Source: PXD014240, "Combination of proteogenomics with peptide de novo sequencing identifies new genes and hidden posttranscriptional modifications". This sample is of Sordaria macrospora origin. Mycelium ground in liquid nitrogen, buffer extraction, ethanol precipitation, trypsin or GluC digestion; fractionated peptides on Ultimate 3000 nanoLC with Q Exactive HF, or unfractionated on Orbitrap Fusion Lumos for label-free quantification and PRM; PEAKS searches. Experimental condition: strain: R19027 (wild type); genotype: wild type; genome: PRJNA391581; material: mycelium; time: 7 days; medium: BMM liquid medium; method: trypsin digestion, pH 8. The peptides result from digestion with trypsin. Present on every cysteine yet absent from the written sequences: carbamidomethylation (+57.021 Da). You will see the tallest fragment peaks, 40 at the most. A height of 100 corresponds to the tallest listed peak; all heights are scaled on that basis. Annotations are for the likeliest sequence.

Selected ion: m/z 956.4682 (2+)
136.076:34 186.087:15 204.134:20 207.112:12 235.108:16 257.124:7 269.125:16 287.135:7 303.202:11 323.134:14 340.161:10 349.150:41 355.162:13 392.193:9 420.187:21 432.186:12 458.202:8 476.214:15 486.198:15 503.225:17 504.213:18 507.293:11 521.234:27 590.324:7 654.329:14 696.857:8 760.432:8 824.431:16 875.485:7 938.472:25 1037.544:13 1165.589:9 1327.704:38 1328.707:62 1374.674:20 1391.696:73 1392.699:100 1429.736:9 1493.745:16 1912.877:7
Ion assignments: Imm-Y 136.076, int(AN) 186.087, y2 204.134, a2 207.112, b2 235.108, int(ANA) 257.124, int(NAT-H2O) 269.125, int(NAT) 287.135, y3 303.202, b3 349.150, int(PEQ) 355.162, a4 392.193, b4 420.187, b5-H2O 503.225, b5-NH3 504.213, y5 507.293, b5 521.234, y6-CH4SO 590.324, y6 654.329, y8-CH4SO 760.432, y8 824.431, y9 938.472, y10 1037.544, y13-CH4SO 1327.704, y13-NH3 1374.674, y13 1391.696, y13 M+1 1392.699
ID: YANATPEQVNGLM(+15.99)GFVGK
Posterior probability: 0.99
Other contenders: nothing close
Mods: oxidation on M13; Backbone bonds with an ion: 11 of 17; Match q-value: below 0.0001; From protein: Short chain dehydrogenase (SMACR_01191, A0A8S8ZXZ9)